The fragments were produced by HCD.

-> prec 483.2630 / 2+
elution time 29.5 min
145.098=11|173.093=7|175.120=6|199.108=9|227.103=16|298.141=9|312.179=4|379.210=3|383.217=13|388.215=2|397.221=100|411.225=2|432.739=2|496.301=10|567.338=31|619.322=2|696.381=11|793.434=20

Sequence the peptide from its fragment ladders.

Precursor neutral mass is 964.511 Da (m/z 483.2630, charge state 2+).

y series, read from the C-terminus, starting from water plus a proton (19.018):
y1 175.120: +156.102 = R
y2 312.179: +137.059 = H
y3 383.217: +71.038 = A
y4 496.301: +113.084 = L/I
y5 567.338: +71.037 = A
y6 696.381: +129.043 = E
y7 793.434: +97.053 = P
What remains between the final y ion and the whole peptide (MH+)? 172.08 = a gap that fits A + T (order open)

Result: [gap 172.08]PEALAHR, incomplete where a mass is shown. Leu and Ile weigh the same, so both are written L.

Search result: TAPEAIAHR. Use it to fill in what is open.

172.08: TA, 172.085 by calculation
Total: 964.509 Da calculated, 964.511 Da from the precursor.

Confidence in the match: 99%
Fragment assignments:
y7(2+) 397.22
y5 567.34
y7 793.43
int(PE) 227.10
y3 383.22
a2 145.10
y6 696.38
y4 496.30
int(PE-CO) 199.11
int(APE) 298.14
b2 173.09
y1 175.12
y2 312.18
int(PEAI) 411.23
y7-H2O(2+) 388.22
y8(2+) 432.74
int(PEAIAH) 619.32